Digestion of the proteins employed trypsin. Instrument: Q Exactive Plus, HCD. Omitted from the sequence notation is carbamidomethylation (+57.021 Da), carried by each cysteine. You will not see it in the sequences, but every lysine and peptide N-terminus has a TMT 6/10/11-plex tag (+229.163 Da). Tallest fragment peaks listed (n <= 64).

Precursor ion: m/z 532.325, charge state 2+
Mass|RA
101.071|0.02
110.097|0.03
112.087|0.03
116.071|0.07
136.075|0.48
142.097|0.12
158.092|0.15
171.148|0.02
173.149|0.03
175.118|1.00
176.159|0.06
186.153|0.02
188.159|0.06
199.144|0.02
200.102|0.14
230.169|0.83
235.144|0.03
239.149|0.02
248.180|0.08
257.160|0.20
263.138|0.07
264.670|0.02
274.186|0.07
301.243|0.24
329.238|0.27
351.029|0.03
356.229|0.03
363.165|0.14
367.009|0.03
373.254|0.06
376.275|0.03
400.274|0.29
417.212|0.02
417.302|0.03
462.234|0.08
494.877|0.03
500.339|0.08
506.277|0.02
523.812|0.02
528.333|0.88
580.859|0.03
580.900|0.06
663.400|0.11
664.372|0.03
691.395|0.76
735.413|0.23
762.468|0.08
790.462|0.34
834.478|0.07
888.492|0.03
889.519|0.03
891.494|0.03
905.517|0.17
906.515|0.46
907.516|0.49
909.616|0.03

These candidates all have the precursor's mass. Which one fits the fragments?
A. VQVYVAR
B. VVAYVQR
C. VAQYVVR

C, VAQYVVR. Matches among the b and y ions: 4 for A, 4 for B and 10 for C.

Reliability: very high
Marked peaks: 101.071 is immonium Q | 112.087 is immonium R-NH3 | 136.075 is immonium Y | 158.092 is y(1)-NH3 | 171.148 is VV-CO internal | 175.118 is y(1) | 199.144 is VV internal | 200.102 is AQ internal | 230.169 is intact tag | 235.144 is YV-CO internal | 257.160 is y(2)-NH3 | 263.138 is YV internal | 274.186 is y(2) | 301.243 is a(1) | 329.238 is b(1) | 356.229 is y(3)-NH3 | 363.165 is AQY internal | 373.254 is y(3) | 400.274 is b(2) | 462.234 is AQYV internal | 500.339 is a(3) | 523.812 is precursor-NH3++ | 528.333 is b(3) | 663.400 is a(4) | 664.372 is y(5) | 691.395 is b(4) | 735.413 is y(6) | 762.468 is a(5) | 790.462 is b(5)